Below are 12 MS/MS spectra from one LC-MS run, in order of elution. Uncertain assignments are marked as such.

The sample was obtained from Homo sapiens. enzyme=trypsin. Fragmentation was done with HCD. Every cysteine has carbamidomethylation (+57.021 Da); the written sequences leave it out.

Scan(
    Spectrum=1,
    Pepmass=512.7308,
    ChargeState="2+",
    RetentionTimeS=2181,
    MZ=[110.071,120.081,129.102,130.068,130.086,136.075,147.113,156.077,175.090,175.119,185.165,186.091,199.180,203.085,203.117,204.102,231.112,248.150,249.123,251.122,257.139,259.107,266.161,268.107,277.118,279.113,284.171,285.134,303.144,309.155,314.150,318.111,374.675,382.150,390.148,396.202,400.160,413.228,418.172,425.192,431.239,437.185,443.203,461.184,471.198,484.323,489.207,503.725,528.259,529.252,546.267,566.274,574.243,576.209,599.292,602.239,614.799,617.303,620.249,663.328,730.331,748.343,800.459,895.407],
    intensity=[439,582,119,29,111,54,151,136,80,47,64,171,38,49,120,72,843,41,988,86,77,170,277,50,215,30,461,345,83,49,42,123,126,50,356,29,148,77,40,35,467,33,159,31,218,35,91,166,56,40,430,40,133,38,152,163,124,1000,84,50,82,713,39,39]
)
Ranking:
* EFMAN(deam)FHK | confident, 99%
Labelled peaks: y1 147.11, y2 284.17, y3 431.24, y4 546.27, y5 617.30, y5^2 309.16, y6 748.34, y6^2 374.68, y7 895.41, b2 277.12, y1-H2O 129.10, y1-NH3 130.09, y2-H2O 266.16, y3-H2O 413.23, y4-H2O 528.26, b2-H2O 259.11, b3-H2O 390.15, b4-H2O 461.18, b5-H2O 576.21, a2 249.12, precursor-H2O^2 503.73, MA-CO internal 175.09, MA internal 203.09, FM-CO internal 251.12, FH-CO internal 257.14, FM internal 279.11, FH internal 285.13, MAN(deam) internal 318.11, N(deam)FH internal 400.16, AN(deam)FH internal 471.20, imm H 110.07, imm F 120.08

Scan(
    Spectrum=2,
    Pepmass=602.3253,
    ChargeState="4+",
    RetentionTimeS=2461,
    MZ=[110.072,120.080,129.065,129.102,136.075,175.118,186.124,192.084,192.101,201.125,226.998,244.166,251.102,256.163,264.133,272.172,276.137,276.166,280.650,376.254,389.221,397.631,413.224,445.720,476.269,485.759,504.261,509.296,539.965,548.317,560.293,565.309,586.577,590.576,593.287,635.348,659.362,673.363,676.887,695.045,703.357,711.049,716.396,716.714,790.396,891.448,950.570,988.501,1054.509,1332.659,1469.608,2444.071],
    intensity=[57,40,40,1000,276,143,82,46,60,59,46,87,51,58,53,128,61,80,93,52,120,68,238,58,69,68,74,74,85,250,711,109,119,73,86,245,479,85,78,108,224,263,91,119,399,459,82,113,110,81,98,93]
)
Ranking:
* M(ox)KISRPLPEVGKYTMVFHTR | confident, 99%
Labelled peaks: y1 175.12, y2 276.17, y3 413.22, y4 560.29, y4^2 280.65, y5 659.36, y6 790.40, y7 891.45, y8 1054.51, y17^3 673.36, b2 276.14, b3 389.22, b12^2 676.89, b18^3 711.05, GK internal 186.12, IS internal 201.13, imm H 110.07, imm F 120.08, imm Y 136.08

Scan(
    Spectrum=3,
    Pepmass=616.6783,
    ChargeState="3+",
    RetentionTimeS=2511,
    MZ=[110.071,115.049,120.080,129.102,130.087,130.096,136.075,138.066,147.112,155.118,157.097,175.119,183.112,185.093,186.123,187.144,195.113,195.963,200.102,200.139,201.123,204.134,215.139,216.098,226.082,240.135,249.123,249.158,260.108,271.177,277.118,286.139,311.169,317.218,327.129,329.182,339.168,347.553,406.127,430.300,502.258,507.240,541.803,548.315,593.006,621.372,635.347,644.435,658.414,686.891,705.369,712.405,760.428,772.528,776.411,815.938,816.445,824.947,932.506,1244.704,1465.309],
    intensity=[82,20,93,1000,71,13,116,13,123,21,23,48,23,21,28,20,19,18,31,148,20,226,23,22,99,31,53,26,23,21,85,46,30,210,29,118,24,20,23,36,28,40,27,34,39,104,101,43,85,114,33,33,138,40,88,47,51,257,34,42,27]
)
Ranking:
* AKEFMANFHKTLILGK | confident, 99%
Labelled peaks: y1 147.11, y2 204.13, y3 317.22, y4 430.30, y6 644.44, y7 772.53, y11^2 621.37, y12^2 686.89, y13^2 760.43, y14^2 824.95, b2 200.14, b3 329.18, y1-H2O 129.10, y1-NH3 130.09, y2-H2O 186.12, y14-H2O^2 815.94, b2-NH3 183.11, b3-H2O 311.17, TL-CO internal 187.14, TL internal 215.14, EF-CO internal 249.12, EF internal 277.12, imm H 110.07, imm F 120.08, y14-H2O^2 isotope 816.45

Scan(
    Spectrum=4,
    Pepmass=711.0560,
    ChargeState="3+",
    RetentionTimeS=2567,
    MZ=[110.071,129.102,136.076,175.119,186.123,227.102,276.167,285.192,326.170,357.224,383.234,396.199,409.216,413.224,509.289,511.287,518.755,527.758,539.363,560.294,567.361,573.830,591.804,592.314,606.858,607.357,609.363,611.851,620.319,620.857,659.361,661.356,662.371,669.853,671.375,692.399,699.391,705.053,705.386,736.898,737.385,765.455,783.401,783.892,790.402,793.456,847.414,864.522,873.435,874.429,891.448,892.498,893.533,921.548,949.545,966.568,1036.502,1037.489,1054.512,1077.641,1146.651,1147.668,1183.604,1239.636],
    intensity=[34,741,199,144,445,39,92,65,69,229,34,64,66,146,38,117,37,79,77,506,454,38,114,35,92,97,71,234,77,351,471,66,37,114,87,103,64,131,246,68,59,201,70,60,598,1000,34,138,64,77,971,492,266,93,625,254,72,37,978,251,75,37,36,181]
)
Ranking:
* ISRPLPEVGKYTMVFHTR | confident, 99%
Labelled peaks: y1 175.12, y2 276.17, y3 413.22, y4 560.29, y5 659.36, y6 790.40, y7 891.45, y8 1054.51, y8^2 527.76, y9^2 591.80, y10 1239.64, y10^2 620.32, y11^2 669.85, y15^3 592.31, b3 357.22, b5 567.36, b7 793.46, b9 949.55, b10 1077.64, b11^2 620.86, b12^2 671.38, b13^2 736.90, y3-NH3 396.20, y7-H2O 873.44, y7-NH3 874.43, y8-H2O 1036.50, y8-NH3 1037.49, y8-H2O^2 518.76, b11-H2O^2 611.85, b12-H2O^2 662.37, a5 539.36, a9 921.55, precursor-H2O^3 705.05, GK internal 186.12, PE internal 227.10, VGK internal 285.19, PEV internal 326.17, PEVGK internal 511.29, imm H 110.07, imm Y 136.08, precursor-H2O^3 isotope 705.39

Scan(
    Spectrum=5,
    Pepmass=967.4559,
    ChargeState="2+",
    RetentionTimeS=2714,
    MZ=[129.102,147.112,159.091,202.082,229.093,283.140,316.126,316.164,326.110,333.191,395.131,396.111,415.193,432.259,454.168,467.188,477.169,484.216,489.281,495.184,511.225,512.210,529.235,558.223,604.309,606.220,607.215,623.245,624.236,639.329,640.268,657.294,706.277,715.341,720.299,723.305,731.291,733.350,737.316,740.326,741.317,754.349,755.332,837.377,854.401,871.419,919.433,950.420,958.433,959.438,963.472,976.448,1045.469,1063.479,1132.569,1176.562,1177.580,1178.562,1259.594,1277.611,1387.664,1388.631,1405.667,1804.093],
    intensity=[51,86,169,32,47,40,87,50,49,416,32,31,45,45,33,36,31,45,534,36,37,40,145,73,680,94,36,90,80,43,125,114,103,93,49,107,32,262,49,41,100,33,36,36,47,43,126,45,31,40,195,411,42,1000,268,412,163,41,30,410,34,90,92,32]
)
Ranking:
* VSNNNQTISGWEN(deam)GVWK | confident, 99%
Labelled peaks: y1 147.11, y2 333.19, y3 432.26, y4 489.28, y5 604.31, y6 733.35, y7 919.43, y8 976.45, y9 1063.48, y10 1176.56, y11 1277.61, y12 1405.67, b4 415.19, b5 529.24, b6 657.29, b8 871.42, y1-H2O 129.10, y2-NH3 316.16, y6-H2O 715.34, y9-H2O 1045.47, y11-H2O 1259.59, y12-H2O 1387.66, y12-NH3 1388.63, b3-H2O 283.14, b5-H2O 511.23, b5-NH3 512.21, b6-NH3 640.27, b7-H2O 740.33, b7-NH3 741.32, b8-NH3 854.40, SN internal 202.08, NN internal 229.09, WE internal 316.13, imm W 159.09

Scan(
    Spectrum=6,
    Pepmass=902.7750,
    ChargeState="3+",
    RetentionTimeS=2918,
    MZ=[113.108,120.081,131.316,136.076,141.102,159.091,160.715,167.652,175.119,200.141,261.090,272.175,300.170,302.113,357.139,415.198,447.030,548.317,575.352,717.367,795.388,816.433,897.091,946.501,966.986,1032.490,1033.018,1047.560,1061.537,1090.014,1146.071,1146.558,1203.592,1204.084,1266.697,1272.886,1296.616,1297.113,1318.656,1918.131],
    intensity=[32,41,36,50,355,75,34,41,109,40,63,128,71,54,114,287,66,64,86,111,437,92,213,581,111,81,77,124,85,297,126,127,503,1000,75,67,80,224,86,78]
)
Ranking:
* IWDLN(deam)MENRPVETYQVHEYLR | leaning, 70%
* IWDLNMENRPVETYQVHEYLR with an M+1 precursor | doubtful, 20%
Labelled peaks for the first candidate: y1 175.12, y5 717.37, y6 816.43, y15^2 966.99, y17^2 1090.01, y18^2 1146.56, y20^2 1297.11, b2 300.17, b3 415.20, a2 272.18, precursor-NH3^3 897.09, ME internal 261.09, WD internal 302.11, imm Y 136.08, imm W 159.09

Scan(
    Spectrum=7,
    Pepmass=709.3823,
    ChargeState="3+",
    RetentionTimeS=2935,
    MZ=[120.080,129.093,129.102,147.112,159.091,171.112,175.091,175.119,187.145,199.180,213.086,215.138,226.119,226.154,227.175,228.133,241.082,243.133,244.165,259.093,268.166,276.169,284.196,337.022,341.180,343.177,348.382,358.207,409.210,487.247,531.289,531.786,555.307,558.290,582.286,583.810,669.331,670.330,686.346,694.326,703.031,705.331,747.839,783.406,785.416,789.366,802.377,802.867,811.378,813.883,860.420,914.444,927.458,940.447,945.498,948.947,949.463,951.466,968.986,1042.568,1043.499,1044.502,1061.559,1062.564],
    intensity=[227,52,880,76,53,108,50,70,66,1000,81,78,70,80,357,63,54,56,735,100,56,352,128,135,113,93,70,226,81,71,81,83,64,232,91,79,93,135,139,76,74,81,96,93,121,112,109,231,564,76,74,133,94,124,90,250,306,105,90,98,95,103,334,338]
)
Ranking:
* (ac)-LIFKPDLTLEEVQAENPK | fairly confident, 95%
Labelled peaks: y1 147.11, y2 244.17, y3 358.21, y4 487.25, y5 558.29, y6 686.35, y7 785.42, y9 1043.50, y1-H2O 129.10, y2-H2O 226.15, y3-NH3 341.18, imm F 120.08, y9 isotope 1044.50

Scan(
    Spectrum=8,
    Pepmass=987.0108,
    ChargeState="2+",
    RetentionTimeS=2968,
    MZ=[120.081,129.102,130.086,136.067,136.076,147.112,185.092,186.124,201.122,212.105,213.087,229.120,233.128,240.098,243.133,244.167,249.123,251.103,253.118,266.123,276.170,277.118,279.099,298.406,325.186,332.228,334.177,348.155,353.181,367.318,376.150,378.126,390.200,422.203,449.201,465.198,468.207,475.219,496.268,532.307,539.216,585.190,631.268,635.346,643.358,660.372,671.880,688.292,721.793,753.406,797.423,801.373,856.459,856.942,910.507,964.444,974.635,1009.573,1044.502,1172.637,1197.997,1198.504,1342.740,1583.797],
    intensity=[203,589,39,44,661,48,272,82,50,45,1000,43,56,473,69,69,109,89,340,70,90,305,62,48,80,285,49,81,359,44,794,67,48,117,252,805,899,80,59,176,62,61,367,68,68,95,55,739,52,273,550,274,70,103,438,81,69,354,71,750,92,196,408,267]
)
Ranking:
* (pyro)-QQLDYGIYVIHQAEGKK | confident, 99%
Labelled peaks: y1 147.11, y3 332.23, y5 532.31, y6 660.37, y7 797.42, y8 910.51, y9 1009.57, y10 1172.64, y11^2 643.36, y12 1342.74, y12^2 671.88, y13^2 753.41, b2 240.10, b3 353.18, b4 468.21, b5 631.27, b6 688.29, b7 801.37, b8 964.44, y1-H2O 129.10, y1-NH3 130.09, a2 212.11, a3 325.19, GK internal 186.12, LD-CO internal 201.12, LD internal 229.12, HQ internal 266.12, YGI internal 334.18, LDYG internal 449.20, imm Y 136.08

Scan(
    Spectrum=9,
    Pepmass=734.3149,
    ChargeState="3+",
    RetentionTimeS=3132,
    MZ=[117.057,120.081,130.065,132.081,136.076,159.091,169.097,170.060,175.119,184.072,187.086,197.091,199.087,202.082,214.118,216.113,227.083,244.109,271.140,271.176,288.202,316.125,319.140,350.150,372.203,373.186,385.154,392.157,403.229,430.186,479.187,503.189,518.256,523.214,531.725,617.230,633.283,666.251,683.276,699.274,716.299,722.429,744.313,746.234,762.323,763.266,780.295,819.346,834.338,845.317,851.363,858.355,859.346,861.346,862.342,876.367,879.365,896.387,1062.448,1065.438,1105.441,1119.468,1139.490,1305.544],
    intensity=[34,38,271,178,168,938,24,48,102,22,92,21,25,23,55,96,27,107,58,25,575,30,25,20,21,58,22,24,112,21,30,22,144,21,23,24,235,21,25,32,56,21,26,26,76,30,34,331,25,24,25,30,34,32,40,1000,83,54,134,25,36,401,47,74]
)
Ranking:
* VNGFSNNYWGWGGEDDDLR | confident, 99%
Labelled peaks: y1 175.12, y2 288.20, y3 403.23, y4 518.26, y5 633.28, y6 762.32, y7 819.35, y8 876.37, y9 1062.45, y9^2 531.73, y10 1119.47, y11 1305.54, b2 214.12, b3 271.14, b8 896.39, b10 1139.49, y2-NH3 271.18, y6-H2O 744.31, y8-H2O 858.36, y8-NH3 859.35, y9-NH3^2 523.21, b2-NH3 197.09, b7-NH3 716.30, b8-NH3 879.37, b9-NH3 1065.44, SN-H2O internal 184.07, SN internal 202.08, WG-CO internal 216.11, WG internal 244.11, SNN internal 316.13, NGF internal 319.14, YW internal 350.15, NNY internal 392.16, WGW internal 430.19, SNNY internal 479.19, imm F 120.08, imm Y 136.08, imm W 159.09

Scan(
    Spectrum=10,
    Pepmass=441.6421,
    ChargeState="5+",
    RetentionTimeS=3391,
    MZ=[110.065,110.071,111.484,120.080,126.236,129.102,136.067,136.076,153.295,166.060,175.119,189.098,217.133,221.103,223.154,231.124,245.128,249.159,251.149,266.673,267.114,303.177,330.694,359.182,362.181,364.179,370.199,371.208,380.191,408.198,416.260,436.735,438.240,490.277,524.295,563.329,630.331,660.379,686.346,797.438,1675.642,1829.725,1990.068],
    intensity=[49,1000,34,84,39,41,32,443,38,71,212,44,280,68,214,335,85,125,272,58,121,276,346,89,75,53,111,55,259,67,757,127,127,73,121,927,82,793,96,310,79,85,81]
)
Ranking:
* EKHLMYLLEHLHPFLQR | fairly confident, 90%
Labelled peaks: y1 175.12, y2 303.18, y3 416.26, y4 563.33, y5 660.38, y5^2 330.69, y6 797.44, y8^2 524.30, b3-H2O^2 189.10, b4-H2O 490.28, precursor-NH3^5 438.24, PF-CO internal 217.13, HL-CO internal 223.15, PF internal 245.13, HL internal 251.15, LEH-H2O internal 362.18, LEH internal 380.19, LMY internal 408.20, imm H 110.07, imm F 120.08, imm Y 136.08

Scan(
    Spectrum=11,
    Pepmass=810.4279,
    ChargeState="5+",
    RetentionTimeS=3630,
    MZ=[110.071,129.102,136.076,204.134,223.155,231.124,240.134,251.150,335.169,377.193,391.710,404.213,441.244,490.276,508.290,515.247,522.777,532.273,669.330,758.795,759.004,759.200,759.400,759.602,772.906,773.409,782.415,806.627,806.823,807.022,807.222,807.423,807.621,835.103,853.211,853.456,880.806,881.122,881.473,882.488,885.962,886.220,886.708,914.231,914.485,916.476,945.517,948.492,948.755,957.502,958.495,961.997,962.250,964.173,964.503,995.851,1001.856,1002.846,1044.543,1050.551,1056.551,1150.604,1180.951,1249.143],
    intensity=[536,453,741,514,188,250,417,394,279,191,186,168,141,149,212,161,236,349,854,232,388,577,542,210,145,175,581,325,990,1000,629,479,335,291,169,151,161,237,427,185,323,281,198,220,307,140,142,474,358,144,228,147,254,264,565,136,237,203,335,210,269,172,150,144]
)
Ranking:
* EKHLMYLLEHLHPFLQRQQLDYGIYVIHQAEGK with an M+1 precursor | fairly confident, 90%
Labelled peaks: y2 204.13, y4 404.21, y5 532.27, y6 669.33, y6^2 335.17, y7 782.42, y7^2 391.71, y8 881.47, y8^2 441.24, y9 1044.54, y9^2 522.78, y21^3 835.10, y22^3 880.81, y31^5 758.80, b4 508.29, b12^2 772.91, b23^3 964.17, b24^3 1001.86, y1-H2O 129.10, y5-NH3 515.25, b2-H2O 240.13, b3-H2O 377.19, b4-H2O 490.28, b14-H2O^2 885.96, precursor-H2O^5 806.63, precursor-NH3^5 806.82, HL-CO internal 223.16, HL internal 251.15, imm H 110.07, imm Y 136.08, b12^2 isotope 773.41, precursor-NH3^5 isotope 807.02, precursor-NH3^5 2nd isotope 807.22, precursor-NH3^5 3rd isotope 807.42, b23^3 isotope 964.50

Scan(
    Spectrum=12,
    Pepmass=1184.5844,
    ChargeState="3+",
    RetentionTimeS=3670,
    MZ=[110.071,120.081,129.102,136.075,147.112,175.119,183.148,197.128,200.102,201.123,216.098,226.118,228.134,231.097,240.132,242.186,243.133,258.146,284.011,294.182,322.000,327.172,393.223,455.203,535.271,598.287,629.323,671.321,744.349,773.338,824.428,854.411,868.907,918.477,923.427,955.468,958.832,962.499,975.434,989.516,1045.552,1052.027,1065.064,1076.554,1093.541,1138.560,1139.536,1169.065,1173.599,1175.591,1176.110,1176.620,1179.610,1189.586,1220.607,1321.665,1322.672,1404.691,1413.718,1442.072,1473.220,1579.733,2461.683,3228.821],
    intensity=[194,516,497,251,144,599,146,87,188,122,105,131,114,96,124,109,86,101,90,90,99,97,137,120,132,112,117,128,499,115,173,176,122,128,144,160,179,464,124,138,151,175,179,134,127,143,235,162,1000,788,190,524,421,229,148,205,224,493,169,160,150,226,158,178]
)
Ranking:
* FSQMLHPIFEEASDVIKEEFPN(deam)ENQVVFAR | fairly confident, 85%
Labelled peaks: y1 175.12, y3 393.22, y8 962.50, y11 1321.67, y13 1579.73, y14^2 854.41, y24^2 1404.69, y25^2 1473.22, b6 744.35, b20^2 1189.59, b11-H2O^2 671.32, imm H 110.07, imm F 120.08, y11 isotope 1322.67